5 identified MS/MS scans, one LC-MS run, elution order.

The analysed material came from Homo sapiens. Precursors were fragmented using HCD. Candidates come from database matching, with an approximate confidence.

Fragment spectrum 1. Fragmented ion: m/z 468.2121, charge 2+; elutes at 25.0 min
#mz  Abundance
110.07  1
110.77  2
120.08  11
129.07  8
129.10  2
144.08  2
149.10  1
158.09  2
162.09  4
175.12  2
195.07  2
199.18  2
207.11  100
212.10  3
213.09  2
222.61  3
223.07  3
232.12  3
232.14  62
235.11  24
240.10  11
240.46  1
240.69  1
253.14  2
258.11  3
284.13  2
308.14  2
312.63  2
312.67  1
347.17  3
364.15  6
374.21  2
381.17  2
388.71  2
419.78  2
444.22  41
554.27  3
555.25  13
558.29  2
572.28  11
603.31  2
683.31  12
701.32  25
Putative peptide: SFEQPDGR (confident, 99%)
Annotation: 120.08: immonium F; 158.09: y1-NH3; 175.12: y1; 207.11: a2; 213.09: int(PD); 222.61: y4^2; 232.14: y2; 235.11: b2; 240.10: int(EQ-H2O); 258.11: int(EQ); 347.17: y3; 364.15: b3; 444.22: y4; 554.27: y5-H2O; 555.25: y5-NH3; 572.28: y5; 683.31: y6-H2O; 701.32: y6

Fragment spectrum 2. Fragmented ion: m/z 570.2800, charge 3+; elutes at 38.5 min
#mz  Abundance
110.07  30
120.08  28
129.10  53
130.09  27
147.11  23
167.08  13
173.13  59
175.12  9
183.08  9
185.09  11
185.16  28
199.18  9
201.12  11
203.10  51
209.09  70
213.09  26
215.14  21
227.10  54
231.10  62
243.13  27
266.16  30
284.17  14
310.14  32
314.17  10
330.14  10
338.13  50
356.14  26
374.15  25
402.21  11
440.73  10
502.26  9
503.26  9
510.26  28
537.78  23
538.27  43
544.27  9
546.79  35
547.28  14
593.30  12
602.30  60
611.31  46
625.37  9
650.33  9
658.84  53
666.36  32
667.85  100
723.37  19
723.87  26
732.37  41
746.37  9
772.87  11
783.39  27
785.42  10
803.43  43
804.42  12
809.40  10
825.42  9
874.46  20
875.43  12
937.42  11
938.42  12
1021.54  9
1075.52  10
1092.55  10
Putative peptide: [Carbamyl]-TTELEAFAHRPEHK (confident, 99%)
Annotation: 110.07: immonium H; 120.08: immonium F; 129.10: y1-H2O; 130.09: y1-NH3; 147.11: y1; 203.10: int(TE-CO); 209.09: int(PE-H2O); 213.09: int(TE-H2O); 215.14: int(EL-CO); 227.10: int(PE); 231.10: int(TE); 243.13: int(EL); 266.16: y2-H2O; 284.17: y2; 314.17: int(LEA); 402.21: y6^2; 502.26: y8-H2O^2; 510.26: y4; 537.78: y9-H2O^2; 538.27: y9-NH3^2; 546.79: y9^2; 602.30: y10-H2O^2; 611.31: y10^2; 658.84: y11-H2O^2; 666.36: y5; 667.85: y11^2; 723.37: y12-H2O^2; 723.87: y12-NH3^2; 732.37: y12^2; 772.87: b13-H2O^2; 785.42: y6-H2O; 803.43: y6; 874.46: y7; 1021.54: y8; 1075.52: y9-NH3; 1092.55: y9

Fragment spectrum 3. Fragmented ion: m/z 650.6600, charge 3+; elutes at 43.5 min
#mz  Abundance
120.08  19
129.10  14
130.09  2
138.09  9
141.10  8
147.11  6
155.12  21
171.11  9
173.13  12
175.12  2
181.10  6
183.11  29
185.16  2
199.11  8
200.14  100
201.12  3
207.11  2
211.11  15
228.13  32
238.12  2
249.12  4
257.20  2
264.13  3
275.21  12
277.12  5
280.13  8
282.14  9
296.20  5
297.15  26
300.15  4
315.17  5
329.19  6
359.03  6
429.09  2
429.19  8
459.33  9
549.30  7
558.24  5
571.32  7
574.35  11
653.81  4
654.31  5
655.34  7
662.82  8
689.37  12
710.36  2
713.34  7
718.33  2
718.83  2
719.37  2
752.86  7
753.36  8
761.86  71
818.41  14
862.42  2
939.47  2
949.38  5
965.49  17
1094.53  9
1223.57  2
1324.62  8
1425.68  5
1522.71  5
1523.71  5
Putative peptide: NLSLPTTEEFEDDAIKK (confident, 99%)
Annotation: 120.08: immonium F; 129.10: y1-H2O; 130.09: y1-NH3; 147.11: y1; 171.11: int(PT-CO); 173.13: int(LS-CO); 181.10: int(PT-H2O); 183.11: int(LS-H2O); 199.11: int(PT); 200.14: a2; 201.12: int(LS); 211.11: b2-NH3; 228.13: b2; 249.12: int(EF-CO); 257.20: y2-H2O; 275.21: y2; 277.12: int(EF); 282.14: int(PTT-H2O); 297.15: b3-H2O; 300.15: int(PTT); 315.17: b3; 429.19: int(PTTE); 459.33: y4; 558.24: int(PTTEE); 574.35: y5; 653.81: y11-H2O^2; 654.31: y11-NH3^2; 662.82: y11^2; 689.37: y6; 710.36: b7-NH3; 713.34: y12^2; 752.86: y13-H2O^2; 753.36: y13-NH3^2; 761.86: y13^2; 818.41: y7; 965.49: y8; 1094.53: y9; 1223.57: y10; 1324.62: y11; 1425.68: y12; 1522.71: y13; 1523.71: y13 iso1

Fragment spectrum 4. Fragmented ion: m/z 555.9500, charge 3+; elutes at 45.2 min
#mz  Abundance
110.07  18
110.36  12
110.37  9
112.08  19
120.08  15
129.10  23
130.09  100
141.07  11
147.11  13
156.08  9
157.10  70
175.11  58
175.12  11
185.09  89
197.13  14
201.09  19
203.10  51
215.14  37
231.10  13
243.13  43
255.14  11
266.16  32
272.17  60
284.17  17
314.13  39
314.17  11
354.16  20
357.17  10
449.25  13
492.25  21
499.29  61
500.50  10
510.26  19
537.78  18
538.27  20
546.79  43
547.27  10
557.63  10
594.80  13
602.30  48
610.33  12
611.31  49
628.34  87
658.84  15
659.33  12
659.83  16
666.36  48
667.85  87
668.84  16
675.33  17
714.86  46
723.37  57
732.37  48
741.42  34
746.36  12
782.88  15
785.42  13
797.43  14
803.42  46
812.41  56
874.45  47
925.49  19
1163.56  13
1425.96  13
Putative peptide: TTELEAFAHRPEHK (fairly confident, 90%)
Annotation: 110.07: immonium H; 120.08: immonium F; 129.10: y1-H2O; 130.09: y1-NH3; 147.11: y1; 175.11: a2; 185.09: b2-H2O; 201.09: int(EA); 203.10: b2; 215.14: int(EL-CO); 231.10: int(TE); 243.13: int(EL); 266.16: y2-H2O; 284.17: y2; 314.13: b3-H2O; 314.17: int(LEA); 492.25: y4-H2O; 510.26: y4; 537.78: y9-H2O^2; 538.27: y9-NH3^2; 546.79: y9^2; 602.30: y10-H2O^2; 611.31: y10^2; 658.84: y11-H2O^2; 666.36: y5; 667.85: y11^2; 723.37: y12-H2O^2; 732.37: y12^2; 785.42: y6-H2O; 803.42: y6; 874.45: y7

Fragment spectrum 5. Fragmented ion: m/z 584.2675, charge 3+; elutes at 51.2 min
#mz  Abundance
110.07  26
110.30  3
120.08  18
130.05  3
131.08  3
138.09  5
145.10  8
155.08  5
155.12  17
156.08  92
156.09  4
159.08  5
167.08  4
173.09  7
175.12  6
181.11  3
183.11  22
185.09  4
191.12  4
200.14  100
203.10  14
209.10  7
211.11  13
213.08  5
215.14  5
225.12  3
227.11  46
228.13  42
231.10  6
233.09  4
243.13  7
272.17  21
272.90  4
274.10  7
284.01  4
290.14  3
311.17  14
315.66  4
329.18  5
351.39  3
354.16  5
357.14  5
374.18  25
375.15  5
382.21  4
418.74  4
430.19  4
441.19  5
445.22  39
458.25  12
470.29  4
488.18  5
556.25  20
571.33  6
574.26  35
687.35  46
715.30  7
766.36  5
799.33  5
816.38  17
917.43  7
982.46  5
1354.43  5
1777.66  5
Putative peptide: NLTASDMTTELEAFAH (confident, 99%)
Annotation: 110.07: immonium H; 120.08: immonium F; 131.08: int(AS-CO); 145.10: int(TA-CO); 155.08: int(TA-H2O); 156.08: y1; 159.08: int(AS); 173.09: int(TA); 185.09: int(TT-H2O); 200.14: a2; 203.10: int(TT); 209.10: y2-H2O; 211.11: b2-NH3; 213.08: int(TE-H2O); 215.14: int(LT); 225.12: int(EL-H2O); 227.11: y2; 228.13: b2; 231.10: int(TE); 233.09: int(MT); 243.13: int(EL); 274.10: int(ASD); 311.17: b3-H2O; 329.18: b3; 374.18: y3; 375.15: int(TASD); 382.21: b4-H2O; 445.22: y4; 556.25: y5-H2O; 574.26: y5; 687.35: y6; 715.30: b7-H2O; 816.38: y7; 917.43: y8